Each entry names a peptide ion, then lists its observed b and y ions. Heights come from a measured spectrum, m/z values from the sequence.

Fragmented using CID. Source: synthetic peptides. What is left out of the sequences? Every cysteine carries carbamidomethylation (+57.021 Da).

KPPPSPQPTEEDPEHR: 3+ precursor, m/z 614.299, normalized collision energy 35
175.119 1 y1
221.114 1 y3(2+)
226.155 15 b2
254.150 1 b5(2+)
269.640 24 y4(2+)
302.676 1 b6(2+)
312.178 13 y2
323.208 2 b3
327.154 8 y5(2+)
366.706 5 b7(2+)
391.675 2 y6(2+)
415.232 1 b8(2+)
420.261 1 b4
441.220 4 y3
465.756 4 b9(2+)
507.293 19 b5
530.277 7 b10(2+)
538.273 56 y4
555.247 57 y9(2+)
594.798 7 b11(2+)
604.345 39 b6
652.312 14 b12(2+)
653.300 18 y5
667.802 8 y11(2+)
711.318 3 y12(2+)
732.404 44 b7
759.845 25 y13(2+)
765.360 3 b14(2+)
782.343 19 y6
808.371 100 y14(2+)
829.457 1 b8
856.897 36 y15(2+)
911.385 19 y7
930.504 3 b9
1012.433 4 y8
1059.547 3 b10
1109.486 14 y9
1188.589 2 b11
1237.544 1 y10
1303.616 7 b12
1334.597 1 y11
1421.629 1 y12
1518.682 1 y13
1529.712 1 b14

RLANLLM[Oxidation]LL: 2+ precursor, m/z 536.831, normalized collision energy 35
228.140 1 b4(2+)
245.186 29 y2
270.192 1 b2
284.682 1 b5(2+)
341.224 8 b6(2+)
341.230 8 b3
392.221 29 y3
414.742 49 b7(2+)
455.272 5 b4
471.284 100 b8(2+)
505.305 27 y4
568.357 15 b5
618.390 4 y5
681.441 37 b6
732.432 4 y6
803.470 2 y7
828.476 78 b7
941.560 17 b8

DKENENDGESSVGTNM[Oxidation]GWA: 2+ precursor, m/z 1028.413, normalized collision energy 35
333.156 1 y3
373.172 2 b3
480.191 4 y4
487.215 3 b4
516.199 1 b9(2+)
594.234 9 y5
603.231 1 b11(2+)
616.257 5 b5
681.276 2 b13(2+)
695.282 7 y6
730.300 8 b6
752.303 53 y7
845.327 23 b7
851.372 23 y8
862.339 10 b16(2+)
890.850 7 b17(2+)
902.349 5 b8
938.404 24 y9
970.900 7 y18(2+)
983.890 41 b18(2+)
1031.391 4 b9
1118.423 20 b10
1154.478 3 y11
1205.455 18 b11
1211.500 17 y12
1304.524 100 b12
1326.527 9 y13
1361.545 9 b13
1440.570 7 y14
1462.593 13 b14
1569.612 2 y15
1576.636 6 b15
1683.655 2 y16
1723.671 4 b16
1780.693 2 b17
1812.698 2 y17

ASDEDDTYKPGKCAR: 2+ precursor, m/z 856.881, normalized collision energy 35
246.156 1 y2
274.103 1 b3
403.146 1 b4
406.187 3 y3
408.729 1 y7(2+)
490.261 1 y8(2+)
513.207 1 b9(2+)
518.173 2 b5
534.282 1 y4
540.785 5 y9(2+)
590.244 1 b11(2+)
591.303 3 y5
598.298 13 y10(2+)
633.200 4 b6
654.291 1 b12(2+)
655.812 6 y11(2+)
688.356 100 y6
720.333 21 y12(2+)
734.247 4 b7
734.306 4 b13(2+)
769.825 1 b14(2+)
777.846 6 y13(2+)
816.451 22 y7
821.362 2 y14(2+)
897.311 8 b8
979.514 11 y8
1025.406 2 b9
1080.562 15 y9
1122.459 1 b10
1179.480 1 b11
1195.589 4 y10
1307.575 2 b12
1310.616 1 y11
1439.658 1 y12
1467.606 1 b13
1538.643 1 b14
1554.685 1 y13

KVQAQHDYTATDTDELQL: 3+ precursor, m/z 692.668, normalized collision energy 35
214.137 1 b4(2+)
228.171 1 b2
260.160 4 y2
278.166 1 b5(2+)
356.229 2 b3
373.245 1 y3
427.266 1 b4
502.287 1 y4
536.265 1 b9(2+)
555.325 2 b5
571.783 5 b10(2+)
622.307 8 b11(2+)
718.362 1 y6
730.344 4 b13(2+)
787.858 6 b14(2+)
807.411 1 b7
833.389 2 y7
852.379 100 b15(2+)
908.921 69 b16(2+)
924.916 6 y16(2+)
934.436 1 y8
970.474 1 b8
972.950 32 b17(2+)
974.450 14 y17(2+)
1005.474 1 y9
1071.522 1 b9
1106.521 1 y10
1142.559 1 b10
1243.607 1 b11
1269.584 1 y11

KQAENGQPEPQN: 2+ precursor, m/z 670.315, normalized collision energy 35
328.198 3 b3
358.172 58 y3
427.212 1 b8(2+)
487.215 3 y4
540.259 3 b10(2+)
584.267 100 y5
604.289 26 b11(2+)
628.305 8 b6
712.326 2 y6
756.363 72 b7
769.348 2 y7
853.416 2 b8
883.390 4 y8
982.459 78 b9
1012.433 1 y9
1083.470 2 y10
1211.529 2 y11

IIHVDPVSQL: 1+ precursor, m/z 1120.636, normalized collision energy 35
347.193 6 y3
364.234 22 b3
446.261 1 y4
463.303 20 b4
543.314 40 y5
578.330 93 b5
658.341 24 y6
675.382 5 b6
757.409 5 y7
774.451 55 b7
861.483 28 b8
894.468 87 y8
989.541 100 b9
1007.552 12 y9

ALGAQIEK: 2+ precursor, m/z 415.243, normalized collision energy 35
147.113 2 y1
185.128 26 b2
242.150 2 b3
259.153 1 y4(2+)
276.155 1 y2
313.187 2 b4
323.182 1 y6(2+)
379.724 6 y7(2+)
389.239 1 y3
441.246 1 b5
517.298 3 y4
554.330 1 b6
588.335 3 y5
645.357 100 y6
683.372 4 b7
758.441 1 y7

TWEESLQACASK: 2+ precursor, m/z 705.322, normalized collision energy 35
234.145 3 y2
288.134 34 b2
305.182 6 y3
389.200 1 y7(2+)
417.177 13 b3
465.213 35 y4
497.237 1 y9(2+)
536.250 38 y5
546.219 13 b4
561.758 6 y10(2+)
633.251 10 b5
654.798 7 y11(2+)
664.308 46 y6
746.336 14 b6
777.392 23 y7
864.424 37 y8
874.394 18 b7
945.431 18 b8
993.467 44 y9
1105.462 14 b9
1122.510 100 y10
1176.499 10 b10
1263.531 10 b11
1308.589 1 y11